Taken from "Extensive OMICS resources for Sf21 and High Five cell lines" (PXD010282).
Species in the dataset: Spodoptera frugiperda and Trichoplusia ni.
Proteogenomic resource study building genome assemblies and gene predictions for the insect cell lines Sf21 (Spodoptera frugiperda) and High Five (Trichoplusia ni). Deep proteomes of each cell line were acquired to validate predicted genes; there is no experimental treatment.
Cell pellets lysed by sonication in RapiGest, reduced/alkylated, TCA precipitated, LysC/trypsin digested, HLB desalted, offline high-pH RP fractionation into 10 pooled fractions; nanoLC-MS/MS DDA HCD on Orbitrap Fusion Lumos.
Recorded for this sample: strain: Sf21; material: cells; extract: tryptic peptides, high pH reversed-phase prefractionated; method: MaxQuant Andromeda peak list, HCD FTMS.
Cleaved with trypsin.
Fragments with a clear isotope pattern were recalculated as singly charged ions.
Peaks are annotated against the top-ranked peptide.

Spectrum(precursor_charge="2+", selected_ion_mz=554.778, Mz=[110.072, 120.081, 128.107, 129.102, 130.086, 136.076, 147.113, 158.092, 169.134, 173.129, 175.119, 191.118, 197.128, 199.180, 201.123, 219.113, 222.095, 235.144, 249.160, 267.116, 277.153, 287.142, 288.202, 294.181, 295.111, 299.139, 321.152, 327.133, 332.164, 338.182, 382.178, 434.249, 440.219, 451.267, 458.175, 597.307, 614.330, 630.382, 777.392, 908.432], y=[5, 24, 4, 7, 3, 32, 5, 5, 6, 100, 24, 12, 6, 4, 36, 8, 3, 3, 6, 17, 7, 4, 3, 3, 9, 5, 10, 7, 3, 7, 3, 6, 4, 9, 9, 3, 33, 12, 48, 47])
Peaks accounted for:
175.119,y1 +R
338.182,y2 +Y
451.267,y3 +L
614.330,y4 +Y
777.392,y5 +Y
908.432,y6 +M
201.123,b2 +SL
332.164,b3 +M
158.092,y1-NH3
321.152,y2-NH3
597.307,y4-NH3
173.129,a2
249.160,internal YL-CO
267.116,internal MY-CO
277.153,internal YL
295.111,internal MY
299.139,internal YY-CO
327.133,internal YY
440.219,internal YYL
458.175,internal MYY
136.076,Y immonium
Peptide matches:
1) SLMYYLYR - 99%
PTMs: none | Chemical formula: C53H77N11O13S | Share of listed intensity explained: 77% | Bond coverage: 6 of 7 | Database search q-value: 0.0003 | Measured neutral mass: 1107.541 Da | Order taken from the database: S1-L2